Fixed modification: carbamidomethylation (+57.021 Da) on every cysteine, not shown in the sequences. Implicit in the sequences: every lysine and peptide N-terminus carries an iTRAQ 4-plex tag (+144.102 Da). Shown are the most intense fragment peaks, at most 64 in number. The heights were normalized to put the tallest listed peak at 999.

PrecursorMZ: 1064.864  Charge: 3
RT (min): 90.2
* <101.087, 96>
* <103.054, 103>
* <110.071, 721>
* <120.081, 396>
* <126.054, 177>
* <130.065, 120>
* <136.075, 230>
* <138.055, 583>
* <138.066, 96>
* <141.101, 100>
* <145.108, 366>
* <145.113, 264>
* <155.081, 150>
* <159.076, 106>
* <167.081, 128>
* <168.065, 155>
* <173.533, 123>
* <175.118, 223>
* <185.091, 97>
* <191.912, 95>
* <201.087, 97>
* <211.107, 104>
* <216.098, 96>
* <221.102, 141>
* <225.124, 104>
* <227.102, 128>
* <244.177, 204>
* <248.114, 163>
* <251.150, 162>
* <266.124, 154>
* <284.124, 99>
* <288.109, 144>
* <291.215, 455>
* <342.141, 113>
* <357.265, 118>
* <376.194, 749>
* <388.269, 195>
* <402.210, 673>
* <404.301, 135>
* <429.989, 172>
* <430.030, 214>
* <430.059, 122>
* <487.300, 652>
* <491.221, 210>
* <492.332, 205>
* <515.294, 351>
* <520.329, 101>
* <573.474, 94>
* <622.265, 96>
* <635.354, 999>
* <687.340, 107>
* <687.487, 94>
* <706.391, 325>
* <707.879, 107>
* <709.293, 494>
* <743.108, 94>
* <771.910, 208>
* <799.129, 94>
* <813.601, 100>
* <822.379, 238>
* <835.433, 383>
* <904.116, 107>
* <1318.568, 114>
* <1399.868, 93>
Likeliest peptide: VLYDAEISQIHQSVTDTNVILSMDNSR
Estimated confidence: 90%
Modified residues: only the fixed ones; Molecular formula: C133[13C]3H222N37[15N]O48S; Source protein: Keratin, type II cytoskeletal 2 epidermal (KRT2, P35908); Residues: 315-341; Taxon: Homo sapiens; Neutral mass: 3191.570 Da
Fragment matches:
635.354,b_4
376.194,y_3
110.071,imm H
709.293,y_6
835.433,b_6
706.391,b_5
822.379,y_7
136.075,imm Y
175.118,y_1
491.221,y_4
492.332,a_3
244.177,b_1
357.265,b_2
520.329,b_3
622.265,y_5

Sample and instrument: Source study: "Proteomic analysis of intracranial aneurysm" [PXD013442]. Sample species: Homo sapiens. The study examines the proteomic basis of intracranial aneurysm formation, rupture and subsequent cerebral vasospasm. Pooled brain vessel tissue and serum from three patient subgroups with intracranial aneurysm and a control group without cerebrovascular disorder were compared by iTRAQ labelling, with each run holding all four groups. Conditions of this sample: material: brain vessel tissue; groups in itraq mix: control and three intracranial aneurysm subgroups (pooled). The protein sample was treated with trypsin for digestion. Spectra were recorded on LTQ Orbitrap using HCD fragmentation.